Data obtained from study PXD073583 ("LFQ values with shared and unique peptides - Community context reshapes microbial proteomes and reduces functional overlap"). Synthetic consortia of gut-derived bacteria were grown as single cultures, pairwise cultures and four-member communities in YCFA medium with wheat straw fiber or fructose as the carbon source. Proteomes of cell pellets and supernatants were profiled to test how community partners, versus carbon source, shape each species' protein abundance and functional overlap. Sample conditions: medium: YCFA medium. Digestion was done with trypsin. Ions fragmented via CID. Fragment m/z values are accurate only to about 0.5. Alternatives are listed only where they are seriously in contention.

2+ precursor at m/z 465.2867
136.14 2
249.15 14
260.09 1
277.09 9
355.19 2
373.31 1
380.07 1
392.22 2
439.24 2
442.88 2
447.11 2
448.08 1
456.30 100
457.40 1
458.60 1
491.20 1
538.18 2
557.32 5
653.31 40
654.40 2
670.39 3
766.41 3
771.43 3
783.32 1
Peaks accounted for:
- 557.32: y5
- 771.43: y7 +TL
- 355.19: b4-H2O
- 766.41: b8-NH3
- 653.31: y6-NH3 or b7-NH3
- 456.30: precursor-H2O++
Interpretation: TGTLPVTIK
Match probability: 98%
Alternative assignments: none close
Modifications: none
Chemical formula: C42H76N10O13
Theoretical neutral mass: 928.5593 Da
Precursor mass error: -0.5 ppm
Intensity explained: 76%
Protein's organism: Butyrivibrio fibrisolvens
Residues the ladder does not order: T1-G2, T3-L4, P5-K9